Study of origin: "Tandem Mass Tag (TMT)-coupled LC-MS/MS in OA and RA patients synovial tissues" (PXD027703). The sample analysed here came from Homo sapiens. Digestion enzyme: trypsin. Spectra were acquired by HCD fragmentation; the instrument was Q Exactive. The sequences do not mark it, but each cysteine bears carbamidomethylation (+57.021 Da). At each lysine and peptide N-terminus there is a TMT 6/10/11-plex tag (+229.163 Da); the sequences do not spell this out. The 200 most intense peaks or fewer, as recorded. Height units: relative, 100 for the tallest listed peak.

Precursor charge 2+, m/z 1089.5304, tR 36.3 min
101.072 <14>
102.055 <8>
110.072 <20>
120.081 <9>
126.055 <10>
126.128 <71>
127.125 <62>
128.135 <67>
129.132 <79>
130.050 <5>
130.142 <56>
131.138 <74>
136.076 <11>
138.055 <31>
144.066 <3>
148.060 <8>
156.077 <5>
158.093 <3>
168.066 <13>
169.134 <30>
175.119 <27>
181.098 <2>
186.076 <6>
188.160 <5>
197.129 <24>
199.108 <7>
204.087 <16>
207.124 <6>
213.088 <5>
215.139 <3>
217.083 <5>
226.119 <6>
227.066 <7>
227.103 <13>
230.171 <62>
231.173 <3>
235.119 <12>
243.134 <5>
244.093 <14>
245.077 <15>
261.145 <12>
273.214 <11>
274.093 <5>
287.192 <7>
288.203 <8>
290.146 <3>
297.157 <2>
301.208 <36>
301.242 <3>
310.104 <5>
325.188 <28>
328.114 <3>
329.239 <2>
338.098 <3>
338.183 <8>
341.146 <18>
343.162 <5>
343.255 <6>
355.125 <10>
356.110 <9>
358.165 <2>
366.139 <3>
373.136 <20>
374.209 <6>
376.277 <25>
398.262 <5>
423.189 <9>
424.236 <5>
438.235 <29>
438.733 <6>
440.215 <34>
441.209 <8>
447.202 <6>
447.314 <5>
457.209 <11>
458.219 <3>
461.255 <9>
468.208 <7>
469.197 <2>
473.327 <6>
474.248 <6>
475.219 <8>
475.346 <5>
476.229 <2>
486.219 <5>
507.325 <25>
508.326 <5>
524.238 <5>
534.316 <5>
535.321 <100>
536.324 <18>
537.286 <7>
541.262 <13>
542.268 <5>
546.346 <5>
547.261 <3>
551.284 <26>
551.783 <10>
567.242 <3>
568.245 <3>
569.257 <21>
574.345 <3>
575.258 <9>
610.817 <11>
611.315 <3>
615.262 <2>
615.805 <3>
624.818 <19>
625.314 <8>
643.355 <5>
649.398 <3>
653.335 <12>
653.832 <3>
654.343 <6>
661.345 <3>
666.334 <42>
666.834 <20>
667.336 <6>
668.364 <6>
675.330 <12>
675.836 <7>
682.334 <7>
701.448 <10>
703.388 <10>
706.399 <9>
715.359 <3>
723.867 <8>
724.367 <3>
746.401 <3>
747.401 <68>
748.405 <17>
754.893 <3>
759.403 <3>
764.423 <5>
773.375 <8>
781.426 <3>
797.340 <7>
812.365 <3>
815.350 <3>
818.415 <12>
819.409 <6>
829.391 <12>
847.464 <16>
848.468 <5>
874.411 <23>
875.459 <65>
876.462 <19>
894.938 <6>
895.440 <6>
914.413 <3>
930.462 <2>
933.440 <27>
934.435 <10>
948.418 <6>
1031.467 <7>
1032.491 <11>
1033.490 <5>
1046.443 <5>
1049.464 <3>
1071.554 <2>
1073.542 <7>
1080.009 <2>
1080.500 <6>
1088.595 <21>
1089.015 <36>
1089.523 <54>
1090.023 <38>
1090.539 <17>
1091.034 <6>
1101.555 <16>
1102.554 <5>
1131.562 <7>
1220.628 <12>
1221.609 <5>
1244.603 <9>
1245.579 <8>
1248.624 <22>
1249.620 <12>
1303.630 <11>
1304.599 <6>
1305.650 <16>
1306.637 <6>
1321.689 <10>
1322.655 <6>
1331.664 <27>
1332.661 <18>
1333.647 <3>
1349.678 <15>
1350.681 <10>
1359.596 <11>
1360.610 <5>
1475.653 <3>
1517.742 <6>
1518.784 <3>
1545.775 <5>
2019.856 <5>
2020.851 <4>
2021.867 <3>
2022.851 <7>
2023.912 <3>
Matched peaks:
148.06,y1
261.15,y2
829.39,y7
301.21,b1
398.26,b2
535.32,b3
747.40,b5
875.46,b6
1101.56,b8
551.28,b8^2+
1248.62,b9
624.82,b9^2+
1349.68,b10
723.87,b11^2+
894.94,b14^2+
130.05,y1-18
243.13,y2-18
615.26,y5-18
812.37,y7-17
615.81,b9-18^2+
1331.66,b10-18
666.33,b10-18^2+
715.36,b11-17^2+
273.21,a1
507.33,a3
847.46,a6
1220.63,a9
325.19,int. PVQ
341.15,int. PDQ
343.16,int. VQD
355.13,int. QDE-18
358.17,int. DEL
373.14,int. QDE
440.22,int. PVQD
447.20,int. PHPD
475.22,int. PEFT
486.22,int. QDEL
567.24,int. PDQPE
569.26,int. PVQDE
575.26,int. PHPDQ
101.07,imm Q
102.06,imm E
110.07,imm H
120.08,imm F
230.17,cleaved tag
126.13,reporter ion
127.13,reporter ion
128.14,reporter ion
129.13,reporter ion
130.14,reporter ion
131.14,reporter ion
231.17,cleaved tag iso1
508.33,a3 iso1
536.32,b3 iso1
551.78,b8^2+ iso1
625.31,b9^2+ iso1
666.83,b10-18^2+ iso1
667.34,b10-18^2+ iso2
724.37,b11^2+ iso1
748.41,b5 iso1
848.47,a6 iso1
876.46,b6 iso1
895.44,b14^2+ iso1
1102.55,b8 iso1
1249.62,b9 iso1
1332.66,b10-18 iso1
1350.68,b10 iso1
Likeliest peptide: APHPDQPEFTPVQDELE
Assignment confidence: 0.99
Molecular formula: C94[13C]4H145N22[15N]O33
Monoisotopic mass: 2177.0480 Da
Mass error: -0.8 ppm
Matched intensity: 56%
Bonds covered: 12 of 16
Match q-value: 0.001
Organism: Homo sapiens
Measured neutral mass: 2177.046 Da
Termini: one end was not made by the enzyme
Residues whose order the peaks leave open: P4-D5, P7-E8, V12-D14